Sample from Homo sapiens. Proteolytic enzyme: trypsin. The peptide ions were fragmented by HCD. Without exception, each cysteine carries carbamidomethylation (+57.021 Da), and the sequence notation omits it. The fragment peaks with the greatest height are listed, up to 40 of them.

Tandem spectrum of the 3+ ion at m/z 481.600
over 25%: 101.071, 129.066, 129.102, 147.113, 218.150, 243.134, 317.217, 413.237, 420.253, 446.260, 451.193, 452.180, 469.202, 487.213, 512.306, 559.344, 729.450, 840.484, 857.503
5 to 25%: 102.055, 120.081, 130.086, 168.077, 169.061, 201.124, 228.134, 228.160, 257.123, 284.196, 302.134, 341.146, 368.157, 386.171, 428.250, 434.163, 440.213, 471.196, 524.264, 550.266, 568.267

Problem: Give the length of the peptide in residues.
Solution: It contains 14 residues.

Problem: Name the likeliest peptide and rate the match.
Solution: QGAETVQGLLEVAK
Confidence: 0.99
Lower-ranked matches: n/a

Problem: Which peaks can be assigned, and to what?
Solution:
y1 +K	147.113
y2 +A	218.150
y3 +V	317.217
y4 +E	446.260
y5 +L	559.344
y7 +GL	729.450
y8 +Q	857.503
b3 +QGA	257.123
b5 +ET	487.213
y1-H2O	129.102
y1-NH3	130.086
y2-NH3	201.124
y4-H2O	428.250
y8-NH3	840.484
y8-H2O^2	420.253
b2-H2O	168.077
b2-NH3	169.061
b4-H2O	368.157
b5-H2O	469.202
b6-H2O	568.267
a1	101.071
internal-GA	129.066
internal-VQ	228.134
internal-LE	243.134
internal-GLL	284.196
internal-AET	302.134
internal-GLLE	413.237
immonium E	102.055

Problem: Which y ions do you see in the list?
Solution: y1, y2, y3, y4, y5, y7 and y8.

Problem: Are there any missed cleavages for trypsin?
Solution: None present.

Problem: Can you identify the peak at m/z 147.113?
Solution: Peak m/z 147.113 -> y1: the last residue (K), charge 1+.

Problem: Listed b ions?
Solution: b3 and b5.